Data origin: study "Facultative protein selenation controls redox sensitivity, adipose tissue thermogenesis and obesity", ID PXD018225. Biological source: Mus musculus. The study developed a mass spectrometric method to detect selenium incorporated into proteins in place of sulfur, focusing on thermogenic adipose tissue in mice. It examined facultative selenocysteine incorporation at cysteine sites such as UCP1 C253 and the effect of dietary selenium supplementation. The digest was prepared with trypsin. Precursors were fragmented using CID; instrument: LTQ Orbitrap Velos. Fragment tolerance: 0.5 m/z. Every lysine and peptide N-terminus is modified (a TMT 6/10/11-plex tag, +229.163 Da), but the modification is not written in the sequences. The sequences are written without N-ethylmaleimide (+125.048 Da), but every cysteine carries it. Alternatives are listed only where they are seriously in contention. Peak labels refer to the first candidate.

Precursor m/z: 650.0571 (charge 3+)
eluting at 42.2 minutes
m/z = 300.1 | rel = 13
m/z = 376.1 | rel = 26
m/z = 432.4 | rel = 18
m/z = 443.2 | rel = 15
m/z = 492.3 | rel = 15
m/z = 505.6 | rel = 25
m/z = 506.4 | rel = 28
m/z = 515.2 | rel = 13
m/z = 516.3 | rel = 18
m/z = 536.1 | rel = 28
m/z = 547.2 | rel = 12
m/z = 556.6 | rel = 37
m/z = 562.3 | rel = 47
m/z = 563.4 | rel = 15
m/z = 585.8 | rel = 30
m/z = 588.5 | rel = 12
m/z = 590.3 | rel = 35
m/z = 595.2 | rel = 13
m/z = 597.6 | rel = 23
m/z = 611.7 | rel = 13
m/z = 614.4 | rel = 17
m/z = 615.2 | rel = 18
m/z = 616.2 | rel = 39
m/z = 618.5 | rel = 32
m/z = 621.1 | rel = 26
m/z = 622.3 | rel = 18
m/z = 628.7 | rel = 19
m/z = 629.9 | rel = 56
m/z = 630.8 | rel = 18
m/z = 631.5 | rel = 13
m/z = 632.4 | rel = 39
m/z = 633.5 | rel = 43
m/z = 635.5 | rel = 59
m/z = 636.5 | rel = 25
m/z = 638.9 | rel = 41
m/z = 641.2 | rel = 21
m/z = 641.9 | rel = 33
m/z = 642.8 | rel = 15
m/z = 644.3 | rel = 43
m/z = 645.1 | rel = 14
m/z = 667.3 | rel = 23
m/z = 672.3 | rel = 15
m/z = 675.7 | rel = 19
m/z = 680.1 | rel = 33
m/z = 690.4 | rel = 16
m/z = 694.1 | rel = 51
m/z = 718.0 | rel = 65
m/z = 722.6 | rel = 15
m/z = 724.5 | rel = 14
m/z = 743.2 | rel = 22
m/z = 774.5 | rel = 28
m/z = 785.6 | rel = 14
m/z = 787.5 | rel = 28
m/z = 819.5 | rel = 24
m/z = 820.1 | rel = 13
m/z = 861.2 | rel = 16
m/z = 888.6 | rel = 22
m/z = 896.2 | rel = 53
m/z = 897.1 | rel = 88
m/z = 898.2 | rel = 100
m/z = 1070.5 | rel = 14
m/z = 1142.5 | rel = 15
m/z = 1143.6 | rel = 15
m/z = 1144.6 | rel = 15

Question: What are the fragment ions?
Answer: 562.3 y3 +GEK, 690.4 y4 +Q, 432.4 b3^2 +KYL, 556.6 b5^2 +FT, 629.9 b6^2 +F, 694.1 b7^2 +Q, 621.1 b6-H2O^2, 376.1 b2^2 or y1, 672.3 y4-H2O or y9-H2O^2, 722.6 b8^2 or a2, 644.3 precursor-H2O^3, 563.4 y3 M+1

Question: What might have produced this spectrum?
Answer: KYLFTFQGEK (confidence 98%)

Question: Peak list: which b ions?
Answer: b3, b5, b6 and b7.

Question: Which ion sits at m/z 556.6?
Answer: m/z 556.6 represents b5^2, namely the first 5 residues (KYLFT), charge 2+.